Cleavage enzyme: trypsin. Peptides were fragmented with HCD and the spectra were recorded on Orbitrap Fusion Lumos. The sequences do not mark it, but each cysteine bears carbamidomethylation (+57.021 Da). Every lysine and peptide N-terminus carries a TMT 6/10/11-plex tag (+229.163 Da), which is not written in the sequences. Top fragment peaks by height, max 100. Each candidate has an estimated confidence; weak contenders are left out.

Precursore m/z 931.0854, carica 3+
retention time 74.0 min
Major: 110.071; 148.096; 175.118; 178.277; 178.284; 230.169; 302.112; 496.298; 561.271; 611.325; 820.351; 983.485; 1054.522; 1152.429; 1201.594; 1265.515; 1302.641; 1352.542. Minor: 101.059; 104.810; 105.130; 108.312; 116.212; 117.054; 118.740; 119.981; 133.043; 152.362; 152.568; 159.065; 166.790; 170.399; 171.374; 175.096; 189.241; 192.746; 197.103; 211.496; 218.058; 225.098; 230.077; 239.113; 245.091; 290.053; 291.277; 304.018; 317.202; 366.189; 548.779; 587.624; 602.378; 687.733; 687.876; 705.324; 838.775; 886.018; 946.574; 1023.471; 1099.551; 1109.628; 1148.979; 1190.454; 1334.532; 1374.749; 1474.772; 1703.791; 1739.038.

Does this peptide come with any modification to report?
Nope.

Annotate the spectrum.
175.12 = y1 +R | 496.30 = y4 +LHA | 611.33 = y5 +D | 983.49 = y9 | 1054.52 = y10 +A | 1201.59 = y11 +F | 1302.64 = y12 +T | 317.20 = b1 +S | 561.27 = b3 +ED | 705.32 = b5 +GS | 820.35 = b6 +D | 1152.43 = b9 +CGD | 1265.52 = b10 +L | 1352.54 = b11 +S | 366.19 = y3-17 | 1334.53 = b11-18 | 197.10 = int SH-28 | 218.06 = int CG | 225.10 = int SH | 239.11 = int HT | 110.07 = imm H | 133.04 = imm C(cam) | 230.17 = cleaved tag

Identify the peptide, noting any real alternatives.
SEDGSDCGDLSHTFAGSLDDLHAR - confident

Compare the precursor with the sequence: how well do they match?
Expected m/z 931.0857; deviation -0.4 ppm.

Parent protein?
Fibrinogen A-alpha-chain (Q28243, Canis lupus), residues 342 to 365; the same sequence is also encoded elsewhere (other genes: 1).

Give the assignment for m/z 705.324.
At m/z 705.324: b5, corresponding to the first 5 residues (SEDGS), charge 1+.

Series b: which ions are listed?
b1, b3, b5, b6, b9, b10 and b11.